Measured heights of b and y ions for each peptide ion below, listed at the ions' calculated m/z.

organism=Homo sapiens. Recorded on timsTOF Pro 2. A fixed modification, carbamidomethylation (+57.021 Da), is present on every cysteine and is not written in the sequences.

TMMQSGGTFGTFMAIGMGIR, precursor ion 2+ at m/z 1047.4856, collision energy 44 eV
345.224 94 y3+
492.194 72 b4+
533.286 78 y5+
579.227 78 b5+
646.370 97 y6+
848.448 72 y8+
941.386 64 b9+
1099.455 61 b11+
1153.586 100 y11+
1300.654 56 y12+
1602.777 67 y16+

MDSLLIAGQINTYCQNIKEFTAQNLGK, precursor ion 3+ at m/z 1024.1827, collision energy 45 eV
317.218 24 y3+
334.107 32 b3+
431.261 51 y4+
447.191 54 b4+
560.275 49 b5+
568.309 30 y10++
630.357 80 y6+
673.359 62 b6+
731.405 38 y7+
744.396 28 b7+
878.473 28 y8+
929.476 33 b9+
957.973 28 y16++
1007.516 34 y9+
1014.994 70 y17++
1042.560 17 b10+
1071.536 61 y18++
1135.565 15 y19++
1135.611 41 y10+
1164.076 62 y20++
1199.595 100 y21++
1256.137 62 y22++
1256.614 28 b22++
1257.651 32 b12+
1312.679 67 y23++

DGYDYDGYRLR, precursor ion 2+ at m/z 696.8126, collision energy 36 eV
288.203 100 y2+
336.119 58 b3+
444.304 41 y3+
451.146 25 b4+
614.209 32 b5+
664.389 67 y5+
729.236 32 b6+
786.258 18 b7+
1057.506 42 y8+
1105.422 9 b9+
1218.506 8 b10+

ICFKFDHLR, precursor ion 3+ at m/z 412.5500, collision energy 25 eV
344.182 82 y5++
408.230 100 y6++
425.262 33 y3+
540.289 11 y4+
561.779 28 y8++
687.357 70 y5+
815.452 63 y6+
962.521 13 y7+